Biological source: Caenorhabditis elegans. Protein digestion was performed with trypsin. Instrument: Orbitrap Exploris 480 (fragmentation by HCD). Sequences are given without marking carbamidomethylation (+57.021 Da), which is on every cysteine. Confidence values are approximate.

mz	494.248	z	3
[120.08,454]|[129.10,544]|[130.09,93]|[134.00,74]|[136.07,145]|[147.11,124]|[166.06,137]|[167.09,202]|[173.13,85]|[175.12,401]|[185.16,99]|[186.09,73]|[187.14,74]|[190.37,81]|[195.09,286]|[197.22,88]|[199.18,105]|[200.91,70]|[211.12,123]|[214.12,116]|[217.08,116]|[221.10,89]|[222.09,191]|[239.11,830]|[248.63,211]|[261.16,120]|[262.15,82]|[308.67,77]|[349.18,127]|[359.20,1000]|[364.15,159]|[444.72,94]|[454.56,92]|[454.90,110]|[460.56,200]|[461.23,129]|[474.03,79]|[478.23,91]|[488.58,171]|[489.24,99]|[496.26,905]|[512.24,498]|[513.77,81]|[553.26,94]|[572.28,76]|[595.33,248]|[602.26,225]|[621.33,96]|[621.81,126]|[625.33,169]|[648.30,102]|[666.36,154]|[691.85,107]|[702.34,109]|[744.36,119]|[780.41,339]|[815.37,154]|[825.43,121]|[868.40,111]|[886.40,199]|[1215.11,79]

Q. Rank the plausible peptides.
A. THTDFVNAVHPSR, 99%

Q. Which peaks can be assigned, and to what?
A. 120.08: immonium F, 175.12: y1, 186.09: NA internal, 211.12: a2, 214.12: VN internal, 217.08: TD internal, 221.10: b2-H2O, 239.11: b2, 248.63: y4 2+, 262.15: y2, 359.20: y3, 364.15: TDF internal, 460.56: y12 3+, 496.26: y4, 513.77: y9 2+, 553.26: b10-NH3 2+, 595.33: y5, 621.81: y11 2+, 666.36: y6, 780.41: y7, 815.37: b7, 868.40: b8-H2O, 886.40: b8